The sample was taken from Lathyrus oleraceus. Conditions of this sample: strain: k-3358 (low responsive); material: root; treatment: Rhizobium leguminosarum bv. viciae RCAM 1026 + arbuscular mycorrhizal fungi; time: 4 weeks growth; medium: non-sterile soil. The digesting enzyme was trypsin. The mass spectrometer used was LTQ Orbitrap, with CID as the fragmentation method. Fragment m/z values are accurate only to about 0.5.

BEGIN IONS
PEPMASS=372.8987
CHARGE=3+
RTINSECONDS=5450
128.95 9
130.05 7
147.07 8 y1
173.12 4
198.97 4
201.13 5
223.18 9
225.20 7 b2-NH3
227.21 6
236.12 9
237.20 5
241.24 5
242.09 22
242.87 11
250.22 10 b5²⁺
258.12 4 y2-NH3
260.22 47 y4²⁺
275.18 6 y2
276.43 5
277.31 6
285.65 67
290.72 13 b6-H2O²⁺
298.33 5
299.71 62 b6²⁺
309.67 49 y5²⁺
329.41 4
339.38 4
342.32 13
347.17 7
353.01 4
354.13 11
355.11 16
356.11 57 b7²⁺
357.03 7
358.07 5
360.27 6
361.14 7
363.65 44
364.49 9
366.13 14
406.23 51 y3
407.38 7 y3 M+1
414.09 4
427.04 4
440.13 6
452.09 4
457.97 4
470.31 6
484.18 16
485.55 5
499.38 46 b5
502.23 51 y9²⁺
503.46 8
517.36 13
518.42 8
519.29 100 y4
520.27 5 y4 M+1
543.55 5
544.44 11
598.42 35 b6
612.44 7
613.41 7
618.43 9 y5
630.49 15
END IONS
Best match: LKGTVVLMQK
Assignment confidence: 99%
Molecular formula: C50H93N13O13S
Monoisotopic mass: 1115.6737 Da
Mass error: +0.6 ppm
Share of listed intensity explained: 55%
Backbone bonds with an ion: 6 of 9
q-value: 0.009
Observed mass: 1115.674 Da
Stretches of unproven order: K2-V5